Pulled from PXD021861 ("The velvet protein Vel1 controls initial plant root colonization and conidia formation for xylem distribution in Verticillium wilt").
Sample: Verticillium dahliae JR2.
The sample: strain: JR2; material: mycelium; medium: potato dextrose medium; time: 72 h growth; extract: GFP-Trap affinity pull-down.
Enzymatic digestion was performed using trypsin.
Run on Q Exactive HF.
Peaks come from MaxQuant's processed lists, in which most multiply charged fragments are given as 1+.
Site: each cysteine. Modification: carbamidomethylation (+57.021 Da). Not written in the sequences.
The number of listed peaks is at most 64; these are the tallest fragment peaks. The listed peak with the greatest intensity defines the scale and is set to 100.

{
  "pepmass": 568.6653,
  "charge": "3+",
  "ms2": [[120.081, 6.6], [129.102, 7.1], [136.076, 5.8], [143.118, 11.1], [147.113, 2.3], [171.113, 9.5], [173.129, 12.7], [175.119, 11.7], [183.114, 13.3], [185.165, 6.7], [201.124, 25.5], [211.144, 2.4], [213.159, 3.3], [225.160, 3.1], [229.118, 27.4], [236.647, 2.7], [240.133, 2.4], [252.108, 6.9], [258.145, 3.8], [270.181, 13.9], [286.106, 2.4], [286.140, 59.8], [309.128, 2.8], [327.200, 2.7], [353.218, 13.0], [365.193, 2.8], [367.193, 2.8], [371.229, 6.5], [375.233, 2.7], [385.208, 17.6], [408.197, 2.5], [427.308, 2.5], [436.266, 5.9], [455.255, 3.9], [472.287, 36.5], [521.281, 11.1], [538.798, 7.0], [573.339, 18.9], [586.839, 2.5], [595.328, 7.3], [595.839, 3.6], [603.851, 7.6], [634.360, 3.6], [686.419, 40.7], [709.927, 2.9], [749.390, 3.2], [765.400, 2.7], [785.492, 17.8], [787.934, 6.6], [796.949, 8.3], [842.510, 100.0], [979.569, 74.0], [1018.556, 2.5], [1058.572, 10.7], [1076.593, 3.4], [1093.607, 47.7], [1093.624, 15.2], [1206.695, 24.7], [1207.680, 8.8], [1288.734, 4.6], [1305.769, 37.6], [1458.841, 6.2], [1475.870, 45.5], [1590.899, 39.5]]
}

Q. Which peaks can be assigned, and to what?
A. 175.119 [y1 +R], 375.233 [y3 +LS], 472.287 [y4 +P], 236.647 [y4++], 573.339 [y5 +T], 686.419 [y6 +L], 785.492 [y7 +V], 842.510 [y8 +G], 979.569 [y9 +H], 1093.607 [y10 +N], 1206.695 [y11 +I], 603.851 [y11++], 1305.769 [y12 +V], 709.927 [y13++ +I], 1475.870 [y14 +G], 1590.899 [y15 +D], 229.118 [b2 +ID], 286.140 [b3 +G], 1076.593 [y10-NH3], 538.798 [y10-NH3++], 1288.734 [y12-NH3], 1458.841 [y14-NH3], 201.124 [a2], 258.145 [a3], 143.118 [int(GI-CO)], 171.113 [int(GI)], 185.165 [int(IV-CO)], 211.144 [int(PL)], 213.159 [int(IV)], 252.108 [int(NH)], 270.181 [int(GIV)], 309.128 [int(NHG)], 327.200 [int(VIN)], 365.193 [int(INH)], 371.229 [int(GVLT)], 385.208 [int(DGIV)], 408.197 [int(NHGV)]

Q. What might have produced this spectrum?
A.
#1 IDGIVINHGVLTPLSR (confidence 0.99)

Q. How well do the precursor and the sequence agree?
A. The theoretical m/z is 568.6649, which gives an error of +0.6 ppm.

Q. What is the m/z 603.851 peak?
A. Assignment for m/z 603.851: y11++, i.e. the last 11 residues (INHGVLTPLSR), charge 2+.